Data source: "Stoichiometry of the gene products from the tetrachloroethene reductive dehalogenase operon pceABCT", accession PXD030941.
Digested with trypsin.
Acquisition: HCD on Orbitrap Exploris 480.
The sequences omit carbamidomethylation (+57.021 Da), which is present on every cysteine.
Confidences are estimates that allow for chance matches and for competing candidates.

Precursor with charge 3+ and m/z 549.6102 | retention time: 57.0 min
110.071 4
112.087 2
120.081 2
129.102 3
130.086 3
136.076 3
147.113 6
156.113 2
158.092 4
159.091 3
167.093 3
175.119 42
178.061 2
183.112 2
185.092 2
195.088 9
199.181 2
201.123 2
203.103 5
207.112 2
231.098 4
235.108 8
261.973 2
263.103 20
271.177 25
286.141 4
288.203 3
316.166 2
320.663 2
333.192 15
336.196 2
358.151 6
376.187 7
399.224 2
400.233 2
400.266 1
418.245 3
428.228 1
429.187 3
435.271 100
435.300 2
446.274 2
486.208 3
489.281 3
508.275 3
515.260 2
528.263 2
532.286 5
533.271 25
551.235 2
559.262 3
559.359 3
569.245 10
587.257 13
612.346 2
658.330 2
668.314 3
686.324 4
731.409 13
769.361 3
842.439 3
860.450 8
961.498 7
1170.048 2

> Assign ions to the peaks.
110.071 is imm. H, 129.102 is y1-H2O, 130.086 is y1-NH3, 136.076 is imm. Y, 147.113 is y1, 159.091 is imm. W, 167.093 is a2, 195.088 is b2, 286.141 is internal GDL, 316.166 is y2-NH3, 333.192 is y2, 358.151 is b3, 399.224 is internal GDLL, 429.187 is b4, 446.274 is y3, 486.208 is b5, 559.262 is a6, 559.359 is y4, 569.245 is b6-H2O, 587.257 is b6, 658.330 is a7, 668.314 is b7-H2O, 686.324 is b7, 731.409 is y6, 769.361 is b8-H2O, 842.439 is y7-H2O, 860.450 is y7, 961.498 is y8

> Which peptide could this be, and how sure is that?
1) GHYAGTVTEGDLLWK	firm, 99%

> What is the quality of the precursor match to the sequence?
m/z (calc) = 549.6106; error = -0.8 ppm.

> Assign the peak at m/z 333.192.
The peak at m/z 333.192 belongs to y2, i.e. the last 2 residues (WK), charge 1+.

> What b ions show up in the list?
b2, b3, b4, b5, b6 and b7.

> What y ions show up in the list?
y1, y2, y3, y4, y6, y7 and y8.